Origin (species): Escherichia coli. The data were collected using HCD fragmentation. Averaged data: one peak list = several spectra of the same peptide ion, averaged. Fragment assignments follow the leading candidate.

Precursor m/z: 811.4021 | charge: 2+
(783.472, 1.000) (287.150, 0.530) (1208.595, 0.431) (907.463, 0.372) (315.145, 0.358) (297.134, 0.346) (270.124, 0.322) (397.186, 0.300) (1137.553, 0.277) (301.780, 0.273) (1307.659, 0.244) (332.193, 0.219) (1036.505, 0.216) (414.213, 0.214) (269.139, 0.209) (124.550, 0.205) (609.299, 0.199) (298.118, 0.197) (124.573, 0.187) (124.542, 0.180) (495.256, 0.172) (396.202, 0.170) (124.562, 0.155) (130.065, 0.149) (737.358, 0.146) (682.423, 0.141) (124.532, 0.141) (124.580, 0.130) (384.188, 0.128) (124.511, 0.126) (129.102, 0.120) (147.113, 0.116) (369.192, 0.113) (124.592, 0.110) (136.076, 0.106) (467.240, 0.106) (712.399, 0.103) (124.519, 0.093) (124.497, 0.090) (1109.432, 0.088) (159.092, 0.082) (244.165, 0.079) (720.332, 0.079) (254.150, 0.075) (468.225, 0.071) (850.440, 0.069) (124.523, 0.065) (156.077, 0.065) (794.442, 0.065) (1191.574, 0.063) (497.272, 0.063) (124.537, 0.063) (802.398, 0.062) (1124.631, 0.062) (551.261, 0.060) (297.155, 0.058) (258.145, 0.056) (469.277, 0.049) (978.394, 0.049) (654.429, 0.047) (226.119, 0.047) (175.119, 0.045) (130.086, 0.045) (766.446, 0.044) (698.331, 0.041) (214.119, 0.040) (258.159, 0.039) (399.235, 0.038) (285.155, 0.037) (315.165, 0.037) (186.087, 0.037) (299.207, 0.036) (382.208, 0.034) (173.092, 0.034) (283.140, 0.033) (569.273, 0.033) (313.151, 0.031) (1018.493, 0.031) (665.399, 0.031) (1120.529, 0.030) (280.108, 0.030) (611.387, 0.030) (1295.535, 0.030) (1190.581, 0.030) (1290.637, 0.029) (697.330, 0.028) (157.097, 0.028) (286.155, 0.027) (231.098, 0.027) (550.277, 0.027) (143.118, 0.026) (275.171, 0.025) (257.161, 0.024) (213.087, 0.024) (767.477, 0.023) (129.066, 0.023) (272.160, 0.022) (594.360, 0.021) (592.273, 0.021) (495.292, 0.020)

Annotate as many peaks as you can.
y1-H2O: 129.10
y1-NH3: 130.09
Imm-Y: 136.08
y1: 147.11
Imm-W: 159.09
int. AT: 173.09
int. GQ: 186.09
int. TE-H2O: 213.09
int. TE: 231.10
int. VAT-H2O: 254.15
y2-H2O: 257.16
y2-NH3: 258.15
int. WV-CO: 258.16
int. VAT: 272.16
y2: 275.17
int. WV: 286.16
a2: 287.15
b2-H2O: 297.13
b2-NH3: 298.12
b2: 315.15
y3-NH3: 315.17
y3: 332.19
b3-H2O: 396.20
b3-NH3: 397.19
b3: 414.21
b4-H2O: 467.24
b4-NH3: 468.23
y4: 495.26
y5-NH3: 592.27
y5: 609.30
b6-H2O: 697.33
y6-NH3: 720.33
y6: 737.36
precursor-H2O 2+: 802.40
y7: 850.44
y8: 907.46
y9-H2O: 1018.49
y9: 1036.51
y10-NH3: 1120.53
y10: 1137.55
y11-H2O: 1190.58
y11-NH3: 1191.57
y11: 1208.60
y12: 1307.66

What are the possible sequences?
#1 QWVATEGLQNYGQK (0.99)

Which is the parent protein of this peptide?
Periplasmic trehalase (treA, P13482), residues 457 to 470.

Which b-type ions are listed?
b2 and b3.

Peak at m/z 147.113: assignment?
Peak m/z 147.113 -> y1: the last residue (K), charge 1+.

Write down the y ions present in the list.
y1, y2, y3, y4, y5, y6, y7, y8, y9, y10, y11 and y12.